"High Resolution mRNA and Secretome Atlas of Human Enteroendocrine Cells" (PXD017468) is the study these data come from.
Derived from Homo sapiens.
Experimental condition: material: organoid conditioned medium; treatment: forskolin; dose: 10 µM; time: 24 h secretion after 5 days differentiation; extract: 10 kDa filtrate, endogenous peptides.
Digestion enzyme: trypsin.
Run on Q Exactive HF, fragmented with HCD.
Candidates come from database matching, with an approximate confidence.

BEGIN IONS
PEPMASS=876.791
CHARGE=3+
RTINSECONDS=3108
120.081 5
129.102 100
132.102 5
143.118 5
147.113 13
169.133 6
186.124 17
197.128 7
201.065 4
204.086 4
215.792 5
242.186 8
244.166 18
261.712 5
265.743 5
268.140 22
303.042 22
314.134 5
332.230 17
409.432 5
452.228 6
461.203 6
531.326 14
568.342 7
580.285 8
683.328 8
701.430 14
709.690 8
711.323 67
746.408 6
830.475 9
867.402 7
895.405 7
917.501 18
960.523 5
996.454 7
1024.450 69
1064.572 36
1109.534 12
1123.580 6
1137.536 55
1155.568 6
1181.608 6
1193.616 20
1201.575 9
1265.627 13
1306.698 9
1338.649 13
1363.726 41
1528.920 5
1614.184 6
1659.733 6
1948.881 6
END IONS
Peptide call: (-17.03)-QRPSGAMPSEIKGLEFSEGLAQGKK
Confidence in the match: almost certain, 99%
Monoisotopic mass: 2627.3377 Da | Explained intensity: 77% | Bond coverage: 17 of 24 | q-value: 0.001 | Source protein: Noggin (NOG, Q13253) | Protein positions: 110-134 | Precursor neutral mass: 2627.351 Da | Order not shown by the fragments: Q1-R2, P3-S4, G5-A6, P8-S9, G19-L20, A21-Q22, G23-K24
What each peak is:
y1 147.113
y3 332.230
y5 531.326
y7 701.430
y8 830.475
y9 917.501
y10 1064.572
y11 1193.616
y12 1306.698
y13 1363.726
y14^2+ 746.408
b2 268.140
b4 452.228
b6 580.285
b7 711.323
b9 895.405
b10 1024.450
b11 1137.536
b12 1265.627
y1-18 129.102
y22-18^2+ 1123.580
a7 683.328
a10 996.454
a11 1109.534
int. KG 186.124
int. IK 242.186
int. PSE 314.134
F immonium 120.081